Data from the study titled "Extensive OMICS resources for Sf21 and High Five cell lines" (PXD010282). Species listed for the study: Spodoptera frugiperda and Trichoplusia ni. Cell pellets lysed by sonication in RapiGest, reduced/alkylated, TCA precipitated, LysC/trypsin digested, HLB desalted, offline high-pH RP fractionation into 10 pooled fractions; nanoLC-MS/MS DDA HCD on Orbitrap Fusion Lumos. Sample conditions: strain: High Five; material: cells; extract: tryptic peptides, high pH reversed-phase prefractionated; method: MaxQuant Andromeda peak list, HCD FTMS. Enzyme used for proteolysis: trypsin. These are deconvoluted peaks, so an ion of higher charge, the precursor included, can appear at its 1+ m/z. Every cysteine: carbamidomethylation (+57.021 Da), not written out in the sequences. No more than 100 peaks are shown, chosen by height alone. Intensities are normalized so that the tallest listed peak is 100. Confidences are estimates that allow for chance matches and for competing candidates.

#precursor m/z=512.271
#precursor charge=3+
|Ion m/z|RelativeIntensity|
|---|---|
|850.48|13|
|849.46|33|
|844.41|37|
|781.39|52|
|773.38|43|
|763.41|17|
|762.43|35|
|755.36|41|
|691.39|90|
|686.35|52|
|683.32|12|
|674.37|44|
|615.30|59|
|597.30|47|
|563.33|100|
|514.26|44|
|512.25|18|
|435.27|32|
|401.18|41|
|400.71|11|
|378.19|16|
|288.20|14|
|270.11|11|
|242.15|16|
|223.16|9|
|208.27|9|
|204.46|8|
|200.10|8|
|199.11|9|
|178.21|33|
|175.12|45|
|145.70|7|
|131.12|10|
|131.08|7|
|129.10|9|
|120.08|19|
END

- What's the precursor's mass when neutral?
  Mass (neutral) 1533.791 Da, computed as (m/z − 1.00728) × 3.

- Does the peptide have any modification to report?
  The answer is no.

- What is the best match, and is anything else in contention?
  REDLTASAQQFLR
Est. probability: 99%

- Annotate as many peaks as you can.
  120.08 -> immonium F | 175.12 -> y1 | 200.10 -> int. AQ | 288.20 -> y2 | 378.19 -> b7-18^2+ | 401.18 -> b3 | 435.27 -> y3 | 514.26 -> b4 | 563.33 -> y4 | 597.30 -> b5-18 | 615.30 -> b5 | 674.37 -> y5-17 | 686.35 -> b6 | 691.39 -> y5 | 755.36 -> b7-18 | 762.43 -> y6 | 773.38 -> b7 | 844.41 -> b8 | 849.46 -> y7